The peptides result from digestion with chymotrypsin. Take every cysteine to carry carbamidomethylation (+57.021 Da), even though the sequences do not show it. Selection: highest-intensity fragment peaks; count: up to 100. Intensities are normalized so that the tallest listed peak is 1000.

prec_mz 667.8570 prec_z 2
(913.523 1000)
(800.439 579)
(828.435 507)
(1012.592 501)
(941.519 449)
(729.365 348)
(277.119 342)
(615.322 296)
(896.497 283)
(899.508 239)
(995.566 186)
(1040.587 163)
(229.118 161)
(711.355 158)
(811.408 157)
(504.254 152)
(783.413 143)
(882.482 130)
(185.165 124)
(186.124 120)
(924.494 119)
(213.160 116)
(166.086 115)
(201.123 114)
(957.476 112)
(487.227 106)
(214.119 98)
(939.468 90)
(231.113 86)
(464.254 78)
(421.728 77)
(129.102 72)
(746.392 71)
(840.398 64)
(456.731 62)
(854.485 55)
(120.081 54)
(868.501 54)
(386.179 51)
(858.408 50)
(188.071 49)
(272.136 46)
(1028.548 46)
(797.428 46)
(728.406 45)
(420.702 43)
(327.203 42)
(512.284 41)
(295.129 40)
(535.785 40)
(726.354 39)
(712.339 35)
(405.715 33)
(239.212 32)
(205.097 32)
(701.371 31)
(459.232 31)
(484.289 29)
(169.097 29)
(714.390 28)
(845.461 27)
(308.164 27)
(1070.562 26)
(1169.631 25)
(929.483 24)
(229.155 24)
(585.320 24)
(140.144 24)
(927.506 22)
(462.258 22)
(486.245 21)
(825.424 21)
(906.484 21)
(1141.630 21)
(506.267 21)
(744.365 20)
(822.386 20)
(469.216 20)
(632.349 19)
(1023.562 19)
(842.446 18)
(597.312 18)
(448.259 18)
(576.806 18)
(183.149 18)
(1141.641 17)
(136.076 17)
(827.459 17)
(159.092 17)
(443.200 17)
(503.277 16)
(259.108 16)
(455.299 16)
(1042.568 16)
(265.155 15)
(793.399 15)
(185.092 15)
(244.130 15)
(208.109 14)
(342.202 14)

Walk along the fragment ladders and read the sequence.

Precursor at m/z 667.8570 and 2+, hence neutral mass 1333.699 Da.

Start at 1.007 (a proton) and follow the b series from the N-terminus:
b2 272.136: +271.129 = maybe D + R; order not shown
b3 386.179: +114.043 = N
b4 487.227: +101.048 = T
b5 615.322: +128.095 = K
b6 729.365: +114.043 = N
b7 828.435: +99.070 = V
b8 941.519: +113.084 = L/I
b9 1040.587: +99.068 = V
b10 1169.631: +129.044 = E
What remains between the final b ion and the whole peptide (MH+, less water)? 147.07 = F

That gives (271.129 Da)NTKNVLVEF; these steps do not settle the rest. Mass does not tell L from I, so L stands for either.

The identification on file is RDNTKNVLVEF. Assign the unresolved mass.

RD accounts for the 271.129 gap (calc. 271.128).
Total: 1333.699 Da calculated, 1333.699 Da from the precursor.

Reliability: 0.99
Fragment ions: [(913.523, "a8"), (800.439, "a7"), (828.435, "b7"), (1012.592, "a9"), (941.519, "b8"), (729.365, "b6"), (277.119, "y2-H2O"), (615.322, "b5"), (1040.587, "b9"), (711.355, "b6-H2O"), (811.408, "b7-NH3"), (924.494, "b8-NH3"), (166.086, "y1"), (487.227, "b4"), (120.081, "immonium F"), (386.179, "b3"), (272.136, "b2"), (327.203, "int. NVL"), (512.284, "b9-NH3++"), (295.129, "y2"), (712.339, "b6-NH3"), (405.715, "b7-H2O++"), (701.371, "a6"), (459.232, "a4"), (308.164, "b5++"), (1169.631, "b10"), (585.320, "b10++"), (462.258, "b8-H2O++"), (1141.630, "a10"), (469.216, "b4-H2O"), (1023.562, "b9-NH3"), (597.312, "b5-H2O"), (576.806, "b10-NH3++"), (455.299, "int. KNVL"), (342.202, "int. LVE")]